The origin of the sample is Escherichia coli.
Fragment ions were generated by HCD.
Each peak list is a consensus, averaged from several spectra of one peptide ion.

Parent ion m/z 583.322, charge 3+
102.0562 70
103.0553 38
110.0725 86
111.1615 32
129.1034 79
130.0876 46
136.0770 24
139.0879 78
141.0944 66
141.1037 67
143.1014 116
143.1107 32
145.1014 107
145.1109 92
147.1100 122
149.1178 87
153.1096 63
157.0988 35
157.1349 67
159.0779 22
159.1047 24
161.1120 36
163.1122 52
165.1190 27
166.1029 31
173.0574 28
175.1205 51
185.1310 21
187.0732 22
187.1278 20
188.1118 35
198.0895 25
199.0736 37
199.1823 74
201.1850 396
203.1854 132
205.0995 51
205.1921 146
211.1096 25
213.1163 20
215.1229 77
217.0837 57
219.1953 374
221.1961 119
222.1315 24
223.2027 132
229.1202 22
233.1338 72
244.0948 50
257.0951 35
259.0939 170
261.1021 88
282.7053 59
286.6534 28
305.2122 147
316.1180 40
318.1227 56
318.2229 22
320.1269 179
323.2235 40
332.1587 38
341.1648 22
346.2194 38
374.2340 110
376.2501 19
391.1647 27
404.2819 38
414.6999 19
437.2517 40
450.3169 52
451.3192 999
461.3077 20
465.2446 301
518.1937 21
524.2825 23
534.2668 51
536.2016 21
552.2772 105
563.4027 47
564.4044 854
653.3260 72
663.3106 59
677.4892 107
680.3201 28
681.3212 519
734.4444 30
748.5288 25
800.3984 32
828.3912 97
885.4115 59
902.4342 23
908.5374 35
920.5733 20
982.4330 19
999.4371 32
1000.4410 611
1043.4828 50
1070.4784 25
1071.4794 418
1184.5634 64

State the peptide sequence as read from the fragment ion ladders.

A precursor at m/z 583.322 with charge 3+ means a neutral mass of 1746.944 Da.

Beginning at water plus a proton (19.018), read the y ions from the C-terminus:
y1 451.3192: +432.3014 = K(+304.21)
y2 564.4044: +113.0852 = L/I
y3 677.4892: +113.0848 = L/I
y4 748.5288: +71.0396 = A
y6 920.5733: +172.0445 = a gap that could be D + G
Delta mass, final y ion to intact peptide (MH+): 827.38 = residues left unassigned

b-ion ladder, read starting at the N-terminus, from a single proton (1.007):
b 465.2446: +464.2373 = a gap that could be C + G, after taking off the terminal +304.21
b 552.2772: +87.0326 = S
b 681.3212: +129.0440 = E
b 828.3912: +147.0700 = F
b 885.4115: +57.0203 = G
b 1000.4410: +115.0295 = D
b 1071.4794: +71.0384 = A
b 1184.5634: +113.0840 = L/I
MH+ - H2O - last b ion: 545.38 = a gap that could be K(+304.21) + L/I

What the steps support is <gap 464.2373>SEFGDALLK[iTRAQ8plex]; they leave the rest open. Each L may be isoleucine.

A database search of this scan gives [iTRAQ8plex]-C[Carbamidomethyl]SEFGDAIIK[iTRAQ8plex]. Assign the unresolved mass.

[iTRAQ8plex]-C[Carbamidomethyl] weighs 464.236, for the gap of 464.2373.
Calculated mass 1746.944 Da; observed 1746.944 Da.

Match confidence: firm, 99%
Fragment annotation: 451.3192 [y1], 564.4044 [y2], 282.7053 [y2++], 677.4892 [y3], 748.5288 [y4], 920.5733 [y6], 465.2446 [b1], 552.2772 [b2], 681.3212 [b3], 828.3912 [b4], 885.4115 [b5], 1000.4410 [b6], 1071.4794 [b7], 1184.5634 [b8], 534.2668 [b2-H2O], 663.3106 [b3-H2O], 982.4330 [b6-H2O], 437.2517 [a1], 524.2825 [a2], 653.3260 [a3], 800.3984 [a4], 1043.4828 [a7], 157.1349 [internal AI-CO], 159.0779 [internal DA-CO], 173.0574 [internal GD], 185.1310 [internal AI], 187.0732 [internal DA], 199.0736 [internal SE-H2O], 205.0995 [internal FG], 217.0837 [internal SE], 244.0948 [internal GDA], 320.1269 [internal FGD], 391.1647 [internal FGDA], 102.0562 [Imm-E], 305.2122 [intact tag]